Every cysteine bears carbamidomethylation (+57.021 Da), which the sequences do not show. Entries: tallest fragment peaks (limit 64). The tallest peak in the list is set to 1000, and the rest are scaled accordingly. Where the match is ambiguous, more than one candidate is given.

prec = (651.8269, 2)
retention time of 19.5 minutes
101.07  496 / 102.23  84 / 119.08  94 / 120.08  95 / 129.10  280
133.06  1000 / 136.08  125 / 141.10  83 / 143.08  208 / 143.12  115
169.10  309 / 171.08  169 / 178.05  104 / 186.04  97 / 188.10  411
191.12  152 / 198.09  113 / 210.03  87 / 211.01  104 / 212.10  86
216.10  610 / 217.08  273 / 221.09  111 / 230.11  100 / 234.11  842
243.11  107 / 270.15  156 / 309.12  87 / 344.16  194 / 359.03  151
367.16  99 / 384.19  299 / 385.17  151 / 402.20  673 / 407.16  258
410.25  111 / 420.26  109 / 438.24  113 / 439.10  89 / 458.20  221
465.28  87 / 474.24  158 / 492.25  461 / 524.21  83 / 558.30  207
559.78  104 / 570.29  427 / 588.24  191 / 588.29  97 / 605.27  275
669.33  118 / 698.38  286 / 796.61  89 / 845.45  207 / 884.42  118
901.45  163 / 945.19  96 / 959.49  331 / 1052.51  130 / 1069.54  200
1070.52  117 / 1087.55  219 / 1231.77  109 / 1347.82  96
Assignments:
ion	m/z
y(1)	133.06
y(2)	234.11
y(4)	402.20
b(2)	216.10
Imm-Q	101.07
y(6)	570.29
a(2)	188.10
y(9)	959.49
internal-PA	169.10
y(4)-H2O	384.19
y(7)	698.38
b(5)	605.27
y(2)-NH3	217.08
b(4)	458.20
y(10)	1087.55
y(8)	845.45
b(10)	1069.54
b(3)	344.16
b(5)-NH3	588.24
b(8)	901.45
internal-PAT	270.15
y(4)-NH3	385.17
b(10)-NH3	1052.51
b(8)-NH3	884.42
y(10)-NH3	1070.52
internal-PAPAT	438.24
b(2)-H2O	198.09
internal-QN	243.11
internal-TQ	230.11
Imm-F	120.08
internal-TQ-H2O	212.10
internal-PA-CO	141.10
Likeliest peptide: NTQNFKPAPATN - very high, 99%
Elemental formula: C56H87N17O19
Mass error: +2.2 ppm
Intensity explained: 67%
Cleavages seen: 8 of 11
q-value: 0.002
Precursor neutral mass: 1301.639 Da
Residues whose order the peaks leave open: N1-T2, P7-A8, P9-A10

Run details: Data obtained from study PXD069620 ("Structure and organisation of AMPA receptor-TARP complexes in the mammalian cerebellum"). Sample species: Sus scrofa domesticus. Synaptosomes were solubilised in digitonin or LMNG, with optional anti-GluA2 pre-depletion, then GluA4 complexes were purified by nanobody. Eluates were reduced, alkylated and trypsin-digested, then desalted on stage tips. Nano-LC C18 Q Exactive Plus DDA top15; MaxQuant LFQ/iBAQ. The sample: material: cerebellar synaptosome AMPA receptor complexes; treatment: GluA4 nanobody (Nb74) pull-down. Digestion: trypsin. Fragmentation was carried out by HCD, with Q Exactive Plus as the instrument.